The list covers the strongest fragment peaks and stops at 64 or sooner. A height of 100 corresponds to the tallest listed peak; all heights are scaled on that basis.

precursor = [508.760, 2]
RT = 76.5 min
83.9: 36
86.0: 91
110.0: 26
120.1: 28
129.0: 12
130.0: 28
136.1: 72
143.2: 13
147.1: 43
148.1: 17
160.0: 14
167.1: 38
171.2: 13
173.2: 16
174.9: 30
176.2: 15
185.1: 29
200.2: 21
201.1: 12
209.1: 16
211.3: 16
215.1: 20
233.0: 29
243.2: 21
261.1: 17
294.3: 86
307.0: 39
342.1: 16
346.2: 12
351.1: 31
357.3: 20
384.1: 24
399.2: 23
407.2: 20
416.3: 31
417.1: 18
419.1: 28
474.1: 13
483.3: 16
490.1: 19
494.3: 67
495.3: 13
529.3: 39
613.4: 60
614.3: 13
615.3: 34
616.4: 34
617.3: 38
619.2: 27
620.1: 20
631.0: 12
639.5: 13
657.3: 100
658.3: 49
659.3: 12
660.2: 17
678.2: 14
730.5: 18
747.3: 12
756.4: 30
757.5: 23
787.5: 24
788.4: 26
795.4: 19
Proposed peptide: EMVYSLFK (0.99)
Modifications: none | Elemental formula: C48H73N9O13S | Calculated mass: 1015.5049 Da | Bond coverage: 6 of 7 | Protein match: Divergent protein kinase domain 1A (DIPK1A, Q5T7M9) | Organism: Homo sapiens | Precursor neutral mass: 1015.505 Da | Residues the ladder does not order: E1-M2
Peak assignments: 86.0 (imm. L/I), 120.1 (imm. F), 136.1 (imm. Y), 147.1 (y1), 233.0 (a2), 261.1 (b2), 294.3 (y2), 342.1 (b3-H2O), 407.2 (y3), 494.3 (y4), 495.3 (y4 M+1), 657.3 (y5), 658.3 (y5 M+1), 756.4 (y6)

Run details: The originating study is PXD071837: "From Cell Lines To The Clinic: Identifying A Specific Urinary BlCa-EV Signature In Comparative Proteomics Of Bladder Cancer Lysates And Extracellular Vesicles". Sample from Homo sapiens. For digestion, trypsin was used. These are HCD spectra acquired on Orbitrap Eclipse. Low-resolution MS/MS; allow 0.5 m/z on fragment masses.